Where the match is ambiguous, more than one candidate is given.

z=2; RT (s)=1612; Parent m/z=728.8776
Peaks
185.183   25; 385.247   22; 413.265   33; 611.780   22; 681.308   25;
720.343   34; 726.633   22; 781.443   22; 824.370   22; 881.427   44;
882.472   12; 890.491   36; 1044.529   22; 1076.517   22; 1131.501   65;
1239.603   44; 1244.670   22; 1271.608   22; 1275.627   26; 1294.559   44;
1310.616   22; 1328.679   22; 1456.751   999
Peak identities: y(6) 681.308 | y(8) 881.427 | y(11) 1271.608 | b(10) 1076.517 | b(11) 1239.603 | b(12) 1310.616 | b(11)-NH3 2+ 611.780 | precursor-NH3 2+ 720.343
Peptide matches:
  KGNIYSLNEGYAK (confidence 0.90)
PTMs: none
Explained intensity: 14%
Order not fixed by the main ion series: K1-G2, N3-Y5, S6-L7, N8-G10

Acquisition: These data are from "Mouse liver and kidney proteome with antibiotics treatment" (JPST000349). In terms of species, the sample is from Mus musculus. Recorded for this sample: material: kidney. Enzyme used for proteolysis: trypsin. The measurements were made on TripleTOF 5600.